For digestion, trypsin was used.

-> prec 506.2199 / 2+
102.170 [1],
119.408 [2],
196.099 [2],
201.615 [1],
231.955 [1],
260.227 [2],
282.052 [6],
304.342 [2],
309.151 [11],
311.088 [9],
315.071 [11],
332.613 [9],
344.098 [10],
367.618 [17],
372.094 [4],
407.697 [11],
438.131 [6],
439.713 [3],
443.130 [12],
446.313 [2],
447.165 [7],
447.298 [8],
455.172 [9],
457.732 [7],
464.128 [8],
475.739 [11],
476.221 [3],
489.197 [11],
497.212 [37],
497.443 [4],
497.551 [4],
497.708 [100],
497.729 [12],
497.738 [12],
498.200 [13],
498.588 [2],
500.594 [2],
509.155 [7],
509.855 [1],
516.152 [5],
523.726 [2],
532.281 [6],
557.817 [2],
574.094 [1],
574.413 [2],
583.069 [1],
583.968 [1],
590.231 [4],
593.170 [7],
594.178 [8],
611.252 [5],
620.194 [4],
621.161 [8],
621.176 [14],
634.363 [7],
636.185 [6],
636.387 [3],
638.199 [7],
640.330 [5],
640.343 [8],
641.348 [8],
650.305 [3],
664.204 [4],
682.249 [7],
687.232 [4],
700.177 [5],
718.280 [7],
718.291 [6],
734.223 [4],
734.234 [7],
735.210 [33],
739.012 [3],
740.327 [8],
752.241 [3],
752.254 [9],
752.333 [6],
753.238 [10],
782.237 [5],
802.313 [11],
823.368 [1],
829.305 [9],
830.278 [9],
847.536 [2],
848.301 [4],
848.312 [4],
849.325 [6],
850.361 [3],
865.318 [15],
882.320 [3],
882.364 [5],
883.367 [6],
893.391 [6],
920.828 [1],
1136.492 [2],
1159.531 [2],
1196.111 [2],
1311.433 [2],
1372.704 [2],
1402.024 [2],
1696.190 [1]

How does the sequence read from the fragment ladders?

From precursor m/z 506.2199 and charge 2+, the neutral mass comes to 1010.425 Da.

b ions, from the N-terminus, starting at a proton (1.007):
b? 372.094: +371.087 = an unresolved gap
b? 509.155: +137.061 = H
b? 638.199: +129.044 = E
b? 752.241: +114.042 = N
b? 865.318: +113.077 = L/I
Last b ion to whole peptide (MH+, less water): 128.10 = K

What the steps support is [371.087]HENLK; they leave the rest open. Mass does not tell L from I, so L stands for either.

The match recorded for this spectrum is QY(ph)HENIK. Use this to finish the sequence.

Gap 371.087 -> QY(ph) (371.088)
The whole peptide comes to 1010.422 Da, against 1010.425 measured.

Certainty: almost certain
Explained peaks: 311.088 b4-NH3^2 | 344.098 a2 | 367.618 b5-H2O^2 | 372.094 b2 | 497.212 precursor-H2O^2 | 497.708 precursor-NH3^2 | 509.155 b3 | 621.176 b4-NH3 | 638.199 b4 | 640.343 y5 | 734.234 b5-H2O | 735.210 b5-NH3 | 752.241 b5 | 848.301 b6-NH3 | 865.318 b6 | 883.367 y6